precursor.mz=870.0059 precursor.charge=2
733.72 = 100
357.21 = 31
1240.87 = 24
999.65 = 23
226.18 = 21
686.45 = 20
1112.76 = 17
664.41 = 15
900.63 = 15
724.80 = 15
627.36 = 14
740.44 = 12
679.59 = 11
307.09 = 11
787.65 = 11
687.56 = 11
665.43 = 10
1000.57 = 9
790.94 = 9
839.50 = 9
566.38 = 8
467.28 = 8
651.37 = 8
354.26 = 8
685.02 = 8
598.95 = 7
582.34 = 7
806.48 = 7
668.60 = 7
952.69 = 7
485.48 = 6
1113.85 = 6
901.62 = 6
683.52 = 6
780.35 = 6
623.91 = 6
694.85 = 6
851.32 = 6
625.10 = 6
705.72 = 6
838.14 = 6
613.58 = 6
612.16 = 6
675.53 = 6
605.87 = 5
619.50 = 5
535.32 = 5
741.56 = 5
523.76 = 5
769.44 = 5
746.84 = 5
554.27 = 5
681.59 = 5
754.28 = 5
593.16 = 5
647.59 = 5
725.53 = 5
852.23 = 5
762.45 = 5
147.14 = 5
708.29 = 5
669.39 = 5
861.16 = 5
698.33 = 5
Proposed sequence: SADPKQIVLTSNKPLK
How sure: firm, 99%
Not ruled out: nothing close
Formula: C77H135N21O24
Monoisotopic mass: 1737.9989 Da
Intensity explained: 58%
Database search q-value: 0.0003
Protein: SLH domain-containing protein (Ccel_3398, B8I1Q1)
Protein positions: 432-447
Species: Ruminiclostridium cellulolyticum
Marked peaks: 147.14 y1; 357.21 y3; 467.28 y4-H2O; 485.48 y4; 582.34 y5-NH3; 627.36 b6; 685.02 y12(2+); 686.45 y6; 687.56 y6 isotope; 733.72 y13(2+); 740.44 b7; 741.56 b7 isotope; 769.44 y7-H2O; 787.65 y7; 790.94 y14(2+); 839.50 b8; 861.16 prec-H2O(2+); 900.63 y8; 901.62 y8 isotope; 952.69 b9; 999.65 y9; 1000.57 y9 isotope; 1112.76 y10; 1113.85 y10 isotope; 1240.87 y11

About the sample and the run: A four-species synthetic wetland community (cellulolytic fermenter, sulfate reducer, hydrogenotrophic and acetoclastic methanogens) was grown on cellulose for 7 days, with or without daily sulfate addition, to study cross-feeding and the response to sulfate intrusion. Conditions of this sample: organism: Ruminiclostridium cellulolyticum + Desulfovibrio vulgaris + Methanospirillum hungatei + Methanosaeta concilii; strain: H10 + Hildenborough + JF-1 + GP6; material: cells (quad-culture cell pellet); medium: modified VM medium with 10 g/L cellulose. Digested with trypsin. Instrument and fragmentation method: LTQ Orbitrap Elite, HCD. Expect fragment mass errors of up to 0.5 m/z.